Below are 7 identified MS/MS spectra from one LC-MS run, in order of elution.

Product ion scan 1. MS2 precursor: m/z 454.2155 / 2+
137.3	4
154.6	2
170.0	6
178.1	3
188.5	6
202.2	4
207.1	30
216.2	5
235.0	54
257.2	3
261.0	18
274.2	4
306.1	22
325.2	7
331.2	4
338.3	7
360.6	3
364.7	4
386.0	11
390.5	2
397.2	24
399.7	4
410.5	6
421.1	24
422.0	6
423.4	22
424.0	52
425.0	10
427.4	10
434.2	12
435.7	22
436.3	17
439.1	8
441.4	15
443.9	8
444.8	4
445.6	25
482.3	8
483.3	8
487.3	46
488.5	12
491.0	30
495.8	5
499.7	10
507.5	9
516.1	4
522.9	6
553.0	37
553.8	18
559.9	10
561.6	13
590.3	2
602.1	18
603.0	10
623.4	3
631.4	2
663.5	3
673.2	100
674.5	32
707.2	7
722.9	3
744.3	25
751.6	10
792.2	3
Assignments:
y6 673.2
b2 235.0
y4 487.3
a2 207.1
y7 744.3
b4 421.1
b3 306.1
y5 602.1
b4 isotope 422.0
Call: YAADPQDK
How sure: 0.98
Protein match: Deoxynucleotidyltransferase terminal-interacting protein 1 (DNTTIP1, Q9H147)

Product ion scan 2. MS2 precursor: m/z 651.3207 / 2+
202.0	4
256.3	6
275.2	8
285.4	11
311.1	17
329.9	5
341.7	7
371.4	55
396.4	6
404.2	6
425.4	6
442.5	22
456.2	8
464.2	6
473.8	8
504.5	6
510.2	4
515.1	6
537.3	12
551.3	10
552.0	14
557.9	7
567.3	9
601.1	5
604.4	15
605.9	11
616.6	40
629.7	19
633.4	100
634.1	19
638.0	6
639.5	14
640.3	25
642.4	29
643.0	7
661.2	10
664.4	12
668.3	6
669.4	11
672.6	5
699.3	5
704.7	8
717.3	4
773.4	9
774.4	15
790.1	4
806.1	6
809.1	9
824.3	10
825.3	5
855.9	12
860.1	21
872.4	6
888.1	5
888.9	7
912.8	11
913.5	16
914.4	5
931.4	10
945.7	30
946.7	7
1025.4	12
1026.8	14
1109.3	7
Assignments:
y3 371.4
y5 616.6
y9 945.7
p-H2O²⁺ 642.4
y4 442.5
b10-H2O 913.5
y7 774.4
b8-NH3 669.4
b10 931.4
b7-H2O 567.3
y9 isotope 946.7
b5-H2O 396.4
y4-NH3 425.4
y2-H2O 256.3
b8-H2O 668.3
b6-H2O 510.2
Call: EAGVGNGTC[+71.0371]APVR
How sure: 0.90
Protein match: m7GpppX diphosphatase (DCPS, Q96C86)

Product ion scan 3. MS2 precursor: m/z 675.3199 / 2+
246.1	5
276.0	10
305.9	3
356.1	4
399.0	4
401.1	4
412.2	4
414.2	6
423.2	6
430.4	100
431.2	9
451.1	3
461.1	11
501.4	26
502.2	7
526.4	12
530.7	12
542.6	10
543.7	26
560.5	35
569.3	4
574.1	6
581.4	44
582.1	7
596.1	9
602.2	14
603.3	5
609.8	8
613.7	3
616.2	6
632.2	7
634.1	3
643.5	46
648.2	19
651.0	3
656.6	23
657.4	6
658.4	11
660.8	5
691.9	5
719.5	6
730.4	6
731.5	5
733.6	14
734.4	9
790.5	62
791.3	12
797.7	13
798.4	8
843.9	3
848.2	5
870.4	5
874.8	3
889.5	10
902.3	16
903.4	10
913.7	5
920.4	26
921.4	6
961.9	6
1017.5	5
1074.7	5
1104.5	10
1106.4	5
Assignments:
y4 430.4
y8 790.5
b5 560.5
y5 501.4
b9 920.4
b9-H2O 902.3
y6 602.2
y7 733.6
y8 isotope 791.3
b4 461.1
y9 889.5
y11 1104.5
y2 276.0
y4 isotope 431.2
b9 isotope 921.4
b7-H2O 730.4
y6 isotope 603.3
b2 246.1
y4-H2O 412.2
Call: C[+71.0371]ASQVGMTAPGTR
How sure: 0.90
Protein match: Calponin-2 (CNN2, Q99439)

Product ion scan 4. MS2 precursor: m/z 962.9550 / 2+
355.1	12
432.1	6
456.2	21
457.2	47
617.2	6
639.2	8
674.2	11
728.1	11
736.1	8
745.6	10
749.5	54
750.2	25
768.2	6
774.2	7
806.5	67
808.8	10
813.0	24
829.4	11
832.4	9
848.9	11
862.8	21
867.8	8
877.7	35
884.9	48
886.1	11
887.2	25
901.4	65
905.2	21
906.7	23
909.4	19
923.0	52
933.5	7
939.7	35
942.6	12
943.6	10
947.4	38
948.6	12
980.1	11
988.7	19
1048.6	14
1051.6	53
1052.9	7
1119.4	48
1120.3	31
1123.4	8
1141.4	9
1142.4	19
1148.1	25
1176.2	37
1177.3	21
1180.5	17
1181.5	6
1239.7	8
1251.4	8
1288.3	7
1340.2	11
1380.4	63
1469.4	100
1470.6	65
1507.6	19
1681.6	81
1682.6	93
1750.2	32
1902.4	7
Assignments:
b14 1469.4
b16 isotope 1682.6
b16 1681.6
y8 806.5
y13 1380.4
y7 749.5
y10 1051.6
b10 1119.4
b11 1176.2
y9 877.7
b10 isotope 1120.3
y4 456.2
b11 isotope 1177.3
y16²⁺ 862.8
y11 1180.5
b9 1048.6
b7-NH3 728.1
b6 674.2
y12 1251.4
y12-H2O²⁺ 617.2
y11 isotope 1181.5
Call: VTDTQEAEC[+71.0371]AGPPVPDPK
How sure: 0.90
Protein match: Tetratricopeptide repeat protein 1 (TTC1, Q99614)

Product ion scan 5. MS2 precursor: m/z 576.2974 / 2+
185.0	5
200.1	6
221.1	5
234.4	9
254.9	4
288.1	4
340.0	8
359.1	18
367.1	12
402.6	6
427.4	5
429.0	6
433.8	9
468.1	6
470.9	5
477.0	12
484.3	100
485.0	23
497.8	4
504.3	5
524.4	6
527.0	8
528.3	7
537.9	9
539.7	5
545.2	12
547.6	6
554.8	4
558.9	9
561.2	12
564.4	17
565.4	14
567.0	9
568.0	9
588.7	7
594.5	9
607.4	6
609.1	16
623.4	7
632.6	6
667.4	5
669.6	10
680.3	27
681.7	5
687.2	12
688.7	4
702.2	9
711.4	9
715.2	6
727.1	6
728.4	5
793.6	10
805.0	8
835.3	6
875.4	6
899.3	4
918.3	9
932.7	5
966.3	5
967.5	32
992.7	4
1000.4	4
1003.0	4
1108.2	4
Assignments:
y8²⁺ 484.3
y8 967.5
y6 680.3
b3 359.1
y7 793.6
y2 234.4
b8 918.3
y4 468.1
b2 185.0
Call: AIC[+71.0371]IDPAYSK
How sure: 0.90
Protein match: Small glutamine-rich tetratricopeptide repeat-containing protein alpha (SGTA, O43765)

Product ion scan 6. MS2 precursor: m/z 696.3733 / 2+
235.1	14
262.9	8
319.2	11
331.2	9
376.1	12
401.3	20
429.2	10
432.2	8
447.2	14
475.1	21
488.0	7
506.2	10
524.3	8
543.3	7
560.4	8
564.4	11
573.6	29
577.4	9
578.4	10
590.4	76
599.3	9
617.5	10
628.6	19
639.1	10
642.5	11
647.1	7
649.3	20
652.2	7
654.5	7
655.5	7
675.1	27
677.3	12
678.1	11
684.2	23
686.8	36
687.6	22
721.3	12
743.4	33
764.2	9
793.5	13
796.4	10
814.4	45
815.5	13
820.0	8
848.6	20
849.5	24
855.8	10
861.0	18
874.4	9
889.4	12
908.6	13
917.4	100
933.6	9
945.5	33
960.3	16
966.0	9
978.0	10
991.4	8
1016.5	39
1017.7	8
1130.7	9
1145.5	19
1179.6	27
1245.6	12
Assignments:
y8 917.4
y10²⁺ 590.4
y9 1016.5
y7 743.4
y10 1179.6
b4 475.1
b5 649.3
b8 960.3
a4 447.2
b3 376.1
b11 1245.6
y3 319.2
b6 764.2
b10 1130.7
y9 isotope 1017.7
y4 432.2
Call: LVYVC[+71.0371]DPVLGDK
How sure: 0.90
Protein match: Pyridoxal kinase (PDXK, O00764)

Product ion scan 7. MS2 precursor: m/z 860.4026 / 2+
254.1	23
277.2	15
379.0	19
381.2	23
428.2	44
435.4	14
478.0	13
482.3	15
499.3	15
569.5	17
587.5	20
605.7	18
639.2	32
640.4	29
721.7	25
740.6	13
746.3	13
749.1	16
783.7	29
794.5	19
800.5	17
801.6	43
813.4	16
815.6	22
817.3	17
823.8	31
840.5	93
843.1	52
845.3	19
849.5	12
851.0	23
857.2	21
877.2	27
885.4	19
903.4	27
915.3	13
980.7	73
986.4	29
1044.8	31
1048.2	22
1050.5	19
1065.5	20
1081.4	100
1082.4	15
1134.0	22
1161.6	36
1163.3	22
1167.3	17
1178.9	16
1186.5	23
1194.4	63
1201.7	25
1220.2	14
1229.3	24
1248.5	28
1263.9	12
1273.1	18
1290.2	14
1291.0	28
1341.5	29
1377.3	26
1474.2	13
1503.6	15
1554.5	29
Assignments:
y9 1081.4
y8 980.7
y10 1194.4
b5 639.2
y11 1341.5
b8-H2O 986.4
b10 1248.5
b7 903.4
b3 379.0
b7-H2O 885.4
y7 817.3
y9 isotope 1082.4
Call: GFC[+71.0371]FITYTDEEPVK
How sure: 0.90
Protein match: Heterogeneous nuclear ribonucleoprotein D-like (HNRNPDL, O14979)

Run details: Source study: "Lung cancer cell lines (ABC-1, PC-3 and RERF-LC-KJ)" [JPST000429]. Sample source (organism): Homo sapiens. Proteins were cut into peptides with trypsin. Spectra were acquired by CID fragmentation; the instrument was LTQ Orbitrap. Fragment tolerance: 0.5 m/z.